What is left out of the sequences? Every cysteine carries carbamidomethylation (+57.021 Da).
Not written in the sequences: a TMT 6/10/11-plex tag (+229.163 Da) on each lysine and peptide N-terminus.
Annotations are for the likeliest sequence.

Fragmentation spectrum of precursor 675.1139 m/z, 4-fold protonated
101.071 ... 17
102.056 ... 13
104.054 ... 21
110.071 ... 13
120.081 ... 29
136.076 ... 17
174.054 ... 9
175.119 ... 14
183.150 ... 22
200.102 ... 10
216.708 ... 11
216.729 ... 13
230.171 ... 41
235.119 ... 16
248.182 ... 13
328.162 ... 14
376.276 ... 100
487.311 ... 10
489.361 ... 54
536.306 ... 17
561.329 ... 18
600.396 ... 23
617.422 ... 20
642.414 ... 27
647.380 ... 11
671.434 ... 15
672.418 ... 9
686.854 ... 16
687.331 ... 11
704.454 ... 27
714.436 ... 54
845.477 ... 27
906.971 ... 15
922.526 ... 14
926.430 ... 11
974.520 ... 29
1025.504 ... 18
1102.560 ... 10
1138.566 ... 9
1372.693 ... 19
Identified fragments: 376.276 is y1 +K | 536.306 is y2 +C | 926.430 is y5 +ETC | 1025.504 is y6 +V | 1138.566 is y7 +I | 1372.693 is y9 +PH | 686.854 is y9++ | 906.971 is y13++ | 561.329 is b3 +MSL | 328.162 is int AQQ | 101.071 is imm. Q | 102.056 is imm. E | 104.054 is imm. M | 110.071 is imm. H | 230.171 is whole tag
Call: MSLNPIAQQIPHIVETCCK (0.90)
Modified residues: only the fixed ones
Elemental formula: C111[13C]8H199N29[15N]2O33S3
Monoisotopic mass: 2696.4218 Da
Precursor error: +1.7 ppm
Intensity explained: 41%
Cleavages seen: 8 of 18
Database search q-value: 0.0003

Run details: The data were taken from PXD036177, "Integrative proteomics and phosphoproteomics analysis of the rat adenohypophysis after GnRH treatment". Sample origin: Rattus norvegicus. The sample: material: adenohypophysis; multiplexed conditions: negative control and GnRH (gonadorelin) treated. Proteins were proteolysed with trypsin. Spectra were acquired by HCD fragmentation; the instrument was Q Exactive HF.